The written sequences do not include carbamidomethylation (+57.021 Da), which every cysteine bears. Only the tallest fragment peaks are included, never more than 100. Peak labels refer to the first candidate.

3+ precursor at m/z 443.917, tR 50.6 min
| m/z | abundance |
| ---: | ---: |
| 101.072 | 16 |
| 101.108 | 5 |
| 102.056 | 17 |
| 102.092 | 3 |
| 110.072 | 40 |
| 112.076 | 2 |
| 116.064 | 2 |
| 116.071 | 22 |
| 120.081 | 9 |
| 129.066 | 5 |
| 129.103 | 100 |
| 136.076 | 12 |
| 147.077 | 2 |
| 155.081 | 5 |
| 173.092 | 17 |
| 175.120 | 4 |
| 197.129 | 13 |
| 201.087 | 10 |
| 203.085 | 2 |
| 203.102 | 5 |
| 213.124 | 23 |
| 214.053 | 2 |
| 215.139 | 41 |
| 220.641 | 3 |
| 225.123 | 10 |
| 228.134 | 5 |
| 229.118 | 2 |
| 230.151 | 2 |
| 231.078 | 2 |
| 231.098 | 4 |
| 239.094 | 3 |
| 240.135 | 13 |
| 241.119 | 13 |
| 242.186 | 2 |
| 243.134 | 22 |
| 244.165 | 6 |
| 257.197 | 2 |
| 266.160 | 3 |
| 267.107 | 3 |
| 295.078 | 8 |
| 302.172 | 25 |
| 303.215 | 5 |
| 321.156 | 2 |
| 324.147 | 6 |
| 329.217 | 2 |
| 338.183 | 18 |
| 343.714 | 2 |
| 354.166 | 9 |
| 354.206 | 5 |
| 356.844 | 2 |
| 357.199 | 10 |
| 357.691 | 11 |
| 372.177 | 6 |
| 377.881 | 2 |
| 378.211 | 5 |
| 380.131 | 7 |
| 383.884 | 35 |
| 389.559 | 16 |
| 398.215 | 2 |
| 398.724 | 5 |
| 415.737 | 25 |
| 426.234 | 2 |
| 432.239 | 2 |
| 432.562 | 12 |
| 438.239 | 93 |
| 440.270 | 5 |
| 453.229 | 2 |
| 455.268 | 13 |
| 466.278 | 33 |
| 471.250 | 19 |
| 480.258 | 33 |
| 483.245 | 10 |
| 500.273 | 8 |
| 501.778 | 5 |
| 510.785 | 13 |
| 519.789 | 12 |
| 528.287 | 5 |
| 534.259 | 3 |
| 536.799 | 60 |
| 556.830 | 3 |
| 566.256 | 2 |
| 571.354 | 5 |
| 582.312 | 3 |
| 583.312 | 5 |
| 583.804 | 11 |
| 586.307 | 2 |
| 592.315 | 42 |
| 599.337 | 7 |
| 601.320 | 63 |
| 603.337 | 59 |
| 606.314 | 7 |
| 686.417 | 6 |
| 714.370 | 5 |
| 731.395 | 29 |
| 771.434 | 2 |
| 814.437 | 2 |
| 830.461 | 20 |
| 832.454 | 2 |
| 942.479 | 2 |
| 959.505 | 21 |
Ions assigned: 438.239 prec-NH3(3+), 601.320 y9(2+), 536.799 y8(2+), 603.337 y4, 592.315 y9-H2O(2+), 215.139 internal EI-CO, 110.072 imm. H, 480.258 y7(2+), 466.278 y3, 731.395 y5, 415.737 y6(2+), 302.172 y4(2+), 243.134 internal EI, 959.505 y7, 830.461 y6, 471.250 y7-H2O(2+), 338.183 y2, 102.056 imm. E, 101.072 imm. Q, 240.135 b2-H2O, 241.119 b2-NH3, 136.076 imm. Y, 357.691 y5-NH3(2+), 225.123 internal EI-H2O, 483.245 b4-NH3, 354.166 internal EIE-H2O, 500.273 b4, 599.337 b5, 372.177 internal EIE, 714.370 y5-NH3, 101.108 a1, 228.134 internal VQ, 528.287 y8-NH3(2+), 354.206 b3-NH3, 582.312 b5-NH3, 266.160 internal HK, 586.307 y4-NH3, 229.118 internal EV, 230.151 a2, 942.479 y7-NH3, 321.156 y2-NH3
Candidate sequences:
#1 KEIEVQHKRY, confident, 99%
PTMs: none
Molecular formula: C59H96N18O17
Explained intensity: 63%
Precursor neutral mass: 1328.729 Da
Order not fixed by the main ion series: R9-Y10

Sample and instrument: Taxonomy: Homo sapiens. Sample conditions: material: glioblastoma cell line cells. The peptide ions were fragmented by HCD.